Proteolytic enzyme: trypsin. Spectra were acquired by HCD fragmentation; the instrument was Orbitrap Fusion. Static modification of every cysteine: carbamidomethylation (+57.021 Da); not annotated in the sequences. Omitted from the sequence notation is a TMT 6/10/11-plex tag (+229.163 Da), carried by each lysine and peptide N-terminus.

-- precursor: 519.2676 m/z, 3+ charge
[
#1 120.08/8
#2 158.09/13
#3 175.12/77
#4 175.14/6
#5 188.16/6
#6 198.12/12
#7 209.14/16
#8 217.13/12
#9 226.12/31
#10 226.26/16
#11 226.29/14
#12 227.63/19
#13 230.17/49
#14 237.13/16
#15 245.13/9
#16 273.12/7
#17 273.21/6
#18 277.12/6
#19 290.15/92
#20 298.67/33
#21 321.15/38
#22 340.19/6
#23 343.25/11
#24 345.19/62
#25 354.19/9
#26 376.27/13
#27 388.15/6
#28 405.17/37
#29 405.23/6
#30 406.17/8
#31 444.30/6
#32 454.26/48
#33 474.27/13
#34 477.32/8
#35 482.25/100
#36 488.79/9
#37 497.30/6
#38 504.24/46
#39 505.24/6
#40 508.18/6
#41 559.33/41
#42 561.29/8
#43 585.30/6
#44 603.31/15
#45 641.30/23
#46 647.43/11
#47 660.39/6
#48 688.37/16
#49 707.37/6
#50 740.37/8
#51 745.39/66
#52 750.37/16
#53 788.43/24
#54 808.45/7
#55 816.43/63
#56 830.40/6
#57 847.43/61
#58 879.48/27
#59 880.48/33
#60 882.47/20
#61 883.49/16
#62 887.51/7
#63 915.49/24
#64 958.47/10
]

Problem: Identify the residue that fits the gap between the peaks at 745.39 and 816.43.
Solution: Gap 71.04: alanine (A), residue mass 71.04.

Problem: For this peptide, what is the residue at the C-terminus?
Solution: Arginine (R).

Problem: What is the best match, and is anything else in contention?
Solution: LTDEGAVHVN[Deamidated]DR
Certainty: very high, 99%

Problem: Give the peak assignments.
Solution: 158.09 is y1-NH3, 175.12 is y1, 209.14 is int. VH-CO, 230.17 is cleaved tag, 237.13 is int. VH, 273.12 is y2-NH3, 290.15 is y2, 321.15 is y5(2+), 343.25 is b1, 405.17 is y3, 444.30 is b2, 504.24 is y4, 559.33 is b3, 641.30 is y5, 688.37 is b4, 740.37 is y6, 745.39 is b5, 788.43 is a6, 816.43 is b6, 887.51 is a7, 915.49 is b7

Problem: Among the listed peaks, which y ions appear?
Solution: y1, y2, y3, y4, y5 and y6.

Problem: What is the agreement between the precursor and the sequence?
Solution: theoretical_mz=519.2686; error=-2.0 ppm.